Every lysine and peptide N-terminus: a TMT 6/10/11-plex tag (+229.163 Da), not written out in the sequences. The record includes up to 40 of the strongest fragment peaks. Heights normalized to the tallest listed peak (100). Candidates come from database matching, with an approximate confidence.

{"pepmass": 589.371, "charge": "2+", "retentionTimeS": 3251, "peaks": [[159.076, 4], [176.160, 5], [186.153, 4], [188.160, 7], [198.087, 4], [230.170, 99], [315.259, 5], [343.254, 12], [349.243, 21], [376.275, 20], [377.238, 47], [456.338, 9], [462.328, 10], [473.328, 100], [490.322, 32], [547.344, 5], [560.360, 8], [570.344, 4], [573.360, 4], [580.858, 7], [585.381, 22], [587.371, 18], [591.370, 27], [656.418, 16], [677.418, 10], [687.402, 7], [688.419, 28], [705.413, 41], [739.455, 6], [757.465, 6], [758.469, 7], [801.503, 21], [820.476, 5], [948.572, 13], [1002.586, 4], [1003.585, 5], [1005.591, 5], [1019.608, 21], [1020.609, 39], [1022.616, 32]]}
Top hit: FIGSAPK
Chance of being right: 98%
Molecular formula: C50[13C]8H94N10[15N]2O13 | Calculated mass: 1176.7272 Da | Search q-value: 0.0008
Peaks accounted for: 376.275 (y1), 473.328 (y2), 688.419 (y5), 801.503 (y6), 377.238 (b1), 490.322 (b2), 547.344 (b3), 705.413 (b5), 687.402 (b5-H2O), 349.243 (a1), 462.328 (a2), 677.418 (a5), 580.858 (p-NH3++), 159.076 (int SA), 230.170 (whole tag)

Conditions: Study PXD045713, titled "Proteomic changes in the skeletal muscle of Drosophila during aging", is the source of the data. The sample analysed here came from Drosophila melanogaster. Sample details: run type: fraction series; strain: w1118; material: thorax (skeletal muscle), male; mixed conditions: age 1 week and 8 weeks; fraction: 14. Proteins were cut into peptides with trypsin. Recorded with HCD fragmentation (instrument: Orbitrap Fusion).